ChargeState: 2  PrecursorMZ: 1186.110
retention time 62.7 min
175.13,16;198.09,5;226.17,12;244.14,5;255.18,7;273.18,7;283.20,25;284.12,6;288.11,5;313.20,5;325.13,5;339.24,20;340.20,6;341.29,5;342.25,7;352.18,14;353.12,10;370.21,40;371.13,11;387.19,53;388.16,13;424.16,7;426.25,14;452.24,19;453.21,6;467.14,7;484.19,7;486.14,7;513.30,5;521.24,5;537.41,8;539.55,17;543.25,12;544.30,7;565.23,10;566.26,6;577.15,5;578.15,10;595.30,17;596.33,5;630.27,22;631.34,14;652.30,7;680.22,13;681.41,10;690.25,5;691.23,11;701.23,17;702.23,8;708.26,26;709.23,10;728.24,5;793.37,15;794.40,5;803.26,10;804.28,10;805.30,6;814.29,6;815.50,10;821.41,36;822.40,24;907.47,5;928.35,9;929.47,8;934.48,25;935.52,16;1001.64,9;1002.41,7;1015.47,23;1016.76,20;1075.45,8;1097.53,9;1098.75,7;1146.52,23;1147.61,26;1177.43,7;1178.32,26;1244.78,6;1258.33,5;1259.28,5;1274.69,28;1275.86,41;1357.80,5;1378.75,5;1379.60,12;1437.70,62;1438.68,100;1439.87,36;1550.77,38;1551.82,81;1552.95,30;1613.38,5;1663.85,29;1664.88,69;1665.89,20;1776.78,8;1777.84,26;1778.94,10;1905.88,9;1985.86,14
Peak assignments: 175.13 (y1), 255.18 (a3), 273.18 (y2-NH3), 283.20 (b3), 342.25 (a4), 352.18 (b4-H2O), 370.21 (b4), 371.13 (b4 M+1), 387.19 (y3), 388.16 (y3 M+1), 467.14 (b5), 486.14 (y4), 543.25 (y5), 577.15 (b6-H2O), 578.15 (b6-NH3), 595.30 (b6), 596.33 (b6 M+1), 630.27 (y6), 690.25 (b7-H2O), 691.23 (b7-NH3), 701.23 (y7), 702.23 (y7 M+1), 708.26 (b7), 709.23 (b7 M+1), 793.37 (a8), 814.29 (y8), 821.41 (b8), 822.40 (b8 M+1), 928.35 (y9), 934.48 (b9), 935.52 (b9 M+1), 1001.64 (y18++), 1015.47 (y10), 1097.53 (b10), 1146.52 (y11), 1274.69 (y12), 1437.70 (y13), 1550.77 (y14), 1663.85 (y15), 1776.78 (y16)
Top hit: PGQSPQLLLYQMSNLASGVPDR [0.50] / PGQSPQLLIYQMSNLASGVPDR [0.50]

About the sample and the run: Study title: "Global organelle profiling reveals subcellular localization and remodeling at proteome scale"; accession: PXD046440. The study's record names Homo sapiens and Human coronavirus OC43. The sample: strain: HEK293; material: cells. Protease: trypsin. MS instrument: Orbitrap Fusion Lumos | fragmentation: HCD. Fragment tolerance: 0.5 m/z.